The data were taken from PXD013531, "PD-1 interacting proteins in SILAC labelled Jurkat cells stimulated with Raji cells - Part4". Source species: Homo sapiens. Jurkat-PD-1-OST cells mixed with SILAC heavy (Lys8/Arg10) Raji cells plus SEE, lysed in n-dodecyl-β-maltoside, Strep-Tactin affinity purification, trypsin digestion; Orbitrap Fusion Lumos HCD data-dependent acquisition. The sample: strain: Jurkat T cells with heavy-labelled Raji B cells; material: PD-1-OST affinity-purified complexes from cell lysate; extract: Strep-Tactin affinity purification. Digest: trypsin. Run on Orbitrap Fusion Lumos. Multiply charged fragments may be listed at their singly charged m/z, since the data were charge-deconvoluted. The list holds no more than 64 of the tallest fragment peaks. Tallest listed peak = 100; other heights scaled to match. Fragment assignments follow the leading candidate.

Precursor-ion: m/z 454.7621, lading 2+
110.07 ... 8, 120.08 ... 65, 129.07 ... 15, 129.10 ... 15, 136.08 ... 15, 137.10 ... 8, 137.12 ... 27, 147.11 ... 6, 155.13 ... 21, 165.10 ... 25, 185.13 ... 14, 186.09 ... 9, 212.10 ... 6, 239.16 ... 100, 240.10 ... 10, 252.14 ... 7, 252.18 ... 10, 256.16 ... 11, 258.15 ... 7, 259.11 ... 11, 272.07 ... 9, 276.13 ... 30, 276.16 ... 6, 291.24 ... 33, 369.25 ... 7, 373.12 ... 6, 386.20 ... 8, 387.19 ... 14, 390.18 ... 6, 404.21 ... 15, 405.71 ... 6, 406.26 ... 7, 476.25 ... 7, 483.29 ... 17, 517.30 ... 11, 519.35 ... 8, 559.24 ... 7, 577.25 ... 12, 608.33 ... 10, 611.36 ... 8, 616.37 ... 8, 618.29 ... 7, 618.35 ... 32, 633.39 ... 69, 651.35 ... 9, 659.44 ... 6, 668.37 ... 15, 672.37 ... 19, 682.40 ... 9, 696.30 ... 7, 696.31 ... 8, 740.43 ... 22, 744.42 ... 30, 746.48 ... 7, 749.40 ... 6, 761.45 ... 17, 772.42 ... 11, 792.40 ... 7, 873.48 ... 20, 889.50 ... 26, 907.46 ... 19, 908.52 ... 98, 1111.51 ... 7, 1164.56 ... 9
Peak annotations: precursor (908.52) | y5 (633.39) | immonium F (120.08) | y2 (291.24) | y6-NH3 (744.42) | b2 (276.13) | y1-H2O (137.12) | y1 (155.13) | y6 (761.45) | b2-NH3 (259.11) | y5-NH3 (616.37) | y4 (519.35) | y3 (406.26) | b5 (618.29) | b3 (390.18)
Candidate sequences: {"FQNLDK(+8.01)K(+8.01)": "99%"}
Modified residues: a heavy SILAC label on K6 and a heavy SILAC label on K7; Intensity explained: 40%; Bonds covered: 6 of 6; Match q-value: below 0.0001; Protein: Actin-related protein 2/3 complex subunit 1B (ARPC1B, O15143); Position in protein: 302-308; Order not fixed by the main ion series: none